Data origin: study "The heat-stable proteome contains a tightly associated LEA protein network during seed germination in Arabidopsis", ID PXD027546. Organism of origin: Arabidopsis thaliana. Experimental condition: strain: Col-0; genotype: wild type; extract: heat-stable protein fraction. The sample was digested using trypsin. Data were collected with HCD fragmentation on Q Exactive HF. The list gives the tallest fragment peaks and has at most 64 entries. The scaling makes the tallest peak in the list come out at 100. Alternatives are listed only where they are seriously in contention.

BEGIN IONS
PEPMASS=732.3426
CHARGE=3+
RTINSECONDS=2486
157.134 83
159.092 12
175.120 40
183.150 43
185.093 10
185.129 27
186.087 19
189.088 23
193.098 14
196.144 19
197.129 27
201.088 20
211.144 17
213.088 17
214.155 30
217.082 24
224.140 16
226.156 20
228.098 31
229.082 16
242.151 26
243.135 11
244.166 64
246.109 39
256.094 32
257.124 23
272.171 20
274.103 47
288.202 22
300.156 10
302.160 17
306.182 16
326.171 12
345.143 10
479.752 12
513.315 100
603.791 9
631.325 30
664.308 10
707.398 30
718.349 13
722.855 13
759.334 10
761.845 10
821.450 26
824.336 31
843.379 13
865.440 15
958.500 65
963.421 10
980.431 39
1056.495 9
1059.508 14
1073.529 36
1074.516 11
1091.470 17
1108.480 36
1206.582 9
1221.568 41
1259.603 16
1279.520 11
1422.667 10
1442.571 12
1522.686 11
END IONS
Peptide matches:
  AIDPIYSNDFGHFHEAHPK	90%
Elemental formula: C101H139N27O29
Calculated monoisotopic mass: 2194.0232 Da
Observed mass: 2194.006 Da
Stretches of unproven order: A1-I2, P4-I5, S7-D9, G11-H12, F13-H17, P18-K19
Matched peaks: 157.134 is a2; 244.166 is y2; 185.129 is b2; 226.156 is y2-H2O; 865.440 is y7; 1059.508 is y9; 843.379 is y14++; 1522.686 is y13; 300.156 is b3; 761.845 is y13++; 1206.582 is y10; 603.791 is y10++